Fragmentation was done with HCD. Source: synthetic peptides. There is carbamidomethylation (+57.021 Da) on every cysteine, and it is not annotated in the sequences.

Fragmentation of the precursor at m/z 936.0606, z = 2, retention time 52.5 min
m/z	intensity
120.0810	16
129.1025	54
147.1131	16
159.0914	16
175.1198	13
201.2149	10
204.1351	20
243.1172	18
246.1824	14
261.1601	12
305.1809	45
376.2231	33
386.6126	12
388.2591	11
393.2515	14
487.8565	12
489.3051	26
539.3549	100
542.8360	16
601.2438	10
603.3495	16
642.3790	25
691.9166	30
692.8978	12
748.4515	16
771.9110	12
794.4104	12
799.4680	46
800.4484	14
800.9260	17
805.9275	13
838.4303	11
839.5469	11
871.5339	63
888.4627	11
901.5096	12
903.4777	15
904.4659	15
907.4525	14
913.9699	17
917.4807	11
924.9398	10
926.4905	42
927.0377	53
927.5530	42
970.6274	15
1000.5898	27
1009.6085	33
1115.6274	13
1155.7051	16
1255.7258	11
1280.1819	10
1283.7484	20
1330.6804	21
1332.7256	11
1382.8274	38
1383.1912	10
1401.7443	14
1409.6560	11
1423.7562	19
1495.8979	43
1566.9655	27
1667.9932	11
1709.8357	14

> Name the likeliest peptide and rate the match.
RILFLLDVGGAQVLATGK (very high, 99%)

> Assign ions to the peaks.
120.0810 immonium F; 129.1025 y1-H2O; 147.1131 y1; 204.1351 y2; 261.1601 int. LF; 305.1809 y3; 376.2231 y4; 489.3051 y5; 542.8360 b10²⁺; 642.3790 b12²⁺; 691.9166 b13²⁺; 748.4515 b14²⁺; 871.5339 b7; 901.5096 y10; 927.0377 parent-H2O²⁺; 927.5530 parent-NH3²⁺; 970.6274 b8; 1000.5898 y11; 1009.6085 b9-H2O; 1115.6274 y12; 1155.7051 b11; 1283.7484 b12; 1382.8274 b13; 1495.8979 b14; 1566.9655 b15; 1667.9932 b16

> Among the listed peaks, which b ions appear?
b7, b8, b10, b11, b12, b13, b14, b15 and b16.

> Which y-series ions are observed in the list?
y1, y2, y3, y4, y5, y10, y11 and y12.